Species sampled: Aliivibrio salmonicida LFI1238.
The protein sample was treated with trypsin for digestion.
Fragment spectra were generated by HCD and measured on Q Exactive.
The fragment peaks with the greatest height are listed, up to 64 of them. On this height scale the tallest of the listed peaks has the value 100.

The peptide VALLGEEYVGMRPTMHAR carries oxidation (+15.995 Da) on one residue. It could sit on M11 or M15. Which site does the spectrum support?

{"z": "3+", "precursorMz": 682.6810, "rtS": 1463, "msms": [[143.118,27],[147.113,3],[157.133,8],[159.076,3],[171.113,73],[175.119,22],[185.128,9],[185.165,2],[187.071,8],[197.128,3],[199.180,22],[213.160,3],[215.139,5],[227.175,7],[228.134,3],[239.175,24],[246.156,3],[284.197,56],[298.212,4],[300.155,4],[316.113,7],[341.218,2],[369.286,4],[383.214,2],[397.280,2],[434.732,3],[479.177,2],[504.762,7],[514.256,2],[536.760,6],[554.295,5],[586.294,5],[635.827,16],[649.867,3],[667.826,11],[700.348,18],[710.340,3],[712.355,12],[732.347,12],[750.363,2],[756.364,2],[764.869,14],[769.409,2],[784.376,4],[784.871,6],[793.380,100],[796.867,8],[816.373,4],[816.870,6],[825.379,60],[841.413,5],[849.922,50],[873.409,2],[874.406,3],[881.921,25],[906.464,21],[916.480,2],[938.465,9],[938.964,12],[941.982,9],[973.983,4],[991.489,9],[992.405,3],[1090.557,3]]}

The observation of y7²⁺ at 434.732, y4 at 514.256 and y6 at 712.355 is consistent with M11 and inconsistent with M15. The site is M11, and the peptide is written VALLGEEYVGM[Oxidation]RPTMHAR.

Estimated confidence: 0.99
Peaks accounted for: 143.118 a2; 157.133 int AL-CO; 159.076 int GE-CO; 171.113 b2; 175.119 y1; 185.128 int AL; 187.071 int GE; 199.180 int LL-CO; 227.175 int LL; 246.156 y2; 284.197 b3; 298.212 int ALL; 300.155 int LGE; 316.113 int GEE; 369.286 a4; 383.214 y3; 397.280 b4; 434.732 y7²⁺; 479.177 int GEEY; 504.762 y9-CH4SO²⁺; 514.256 y4; 536.760 y9²⁺; 554.295 y10-CH4SO²⁺; 586.294 y10²⁺; 635.827 y11-CH4SO²⁺; 667.826 y11²⁺; 700.348 y12-CH4SO²⁺; 712.355 y6; 732.347 y12²⁺; 764.869 y13-CH4SO²⁺; 793.380 y14-CH4SO²⁺; 796.867 y13²⁺; 816.373 y14-H2O²⁺; 816.870 y14-NH3²⁺; 825.379 y14²⁺; 849.922 y15-CH4SO²⁺; 873.409 y15-NH3²⁺; 881.921 y15²⁺; 906.464 y16-CH4SO²⁺; 938.465 y16²⁺; 938.964 y16²⁺ M+1; 941.982 y17-CH4SO²⁺; 973.983 y17²⁺